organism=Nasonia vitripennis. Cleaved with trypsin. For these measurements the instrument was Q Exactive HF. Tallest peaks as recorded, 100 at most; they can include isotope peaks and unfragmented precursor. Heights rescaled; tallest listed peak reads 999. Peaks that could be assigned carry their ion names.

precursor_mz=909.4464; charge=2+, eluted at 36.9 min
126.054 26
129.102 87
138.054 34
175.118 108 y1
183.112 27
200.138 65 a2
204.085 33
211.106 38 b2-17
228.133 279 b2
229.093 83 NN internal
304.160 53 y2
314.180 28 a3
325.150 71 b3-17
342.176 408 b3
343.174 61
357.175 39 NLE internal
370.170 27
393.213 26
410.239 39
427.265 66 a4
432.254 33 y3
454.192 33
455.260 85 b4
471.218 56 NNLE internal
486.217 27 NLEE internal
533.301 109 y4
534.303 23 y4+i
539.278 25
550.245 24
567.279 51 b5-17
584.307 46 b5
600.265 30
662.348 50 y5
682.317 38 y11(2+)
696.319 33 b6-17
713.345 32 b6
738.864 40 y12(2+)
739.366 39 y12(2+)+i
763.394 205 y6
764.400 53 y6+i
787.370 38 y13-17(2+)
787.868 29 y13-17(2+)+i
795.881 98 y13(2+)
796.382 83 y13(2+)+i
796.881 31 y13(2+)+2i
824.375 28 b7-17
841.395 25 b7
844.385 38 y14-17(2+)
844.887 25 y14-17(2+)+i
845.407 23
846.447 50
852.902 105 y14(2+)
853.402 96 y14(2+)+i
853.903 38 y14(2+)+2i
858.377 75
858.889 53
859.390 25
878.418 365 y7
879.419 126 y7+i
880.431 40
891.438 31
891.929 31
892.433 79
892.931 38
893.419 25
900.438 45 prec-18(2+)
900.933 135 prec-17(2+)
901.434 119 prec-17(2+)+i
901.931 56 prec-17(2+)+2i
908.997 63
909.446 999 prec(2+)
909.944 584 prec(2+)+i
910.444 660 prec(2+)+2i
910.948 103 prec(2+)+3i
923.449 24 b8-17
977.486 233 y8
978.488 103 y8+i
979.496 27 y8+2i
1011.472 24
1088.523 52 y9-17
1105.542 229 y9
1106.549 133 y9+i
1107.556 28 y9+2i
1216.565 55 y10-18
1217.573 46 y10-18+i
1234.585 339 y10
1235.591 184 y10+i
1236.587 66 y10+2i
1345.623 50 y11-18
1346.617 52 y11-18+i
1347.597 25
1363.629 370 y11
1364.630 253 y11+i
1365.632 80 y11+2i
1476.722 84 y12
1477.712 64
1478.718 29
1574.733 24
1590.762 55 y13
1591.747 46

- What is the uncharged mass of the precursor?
  Neutral mass = 2 × (m/z − 1.00728) = 1816.878 Da.

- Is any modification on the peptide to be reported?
  None.

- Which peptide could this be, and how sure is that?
  INNLEEQVDTETKER, 0.99

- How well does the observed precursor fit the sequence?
  The mass error is -1.1 ppm, as the calculated m/z is 909.4474.

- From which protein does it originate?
  Myosin heavy chain, non-muscle (A0A7M7PWB7), residues 1834 to 1848 (shared; other genes: 3).

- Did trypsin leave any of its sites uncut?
  The number of missed sites is 1: after K13.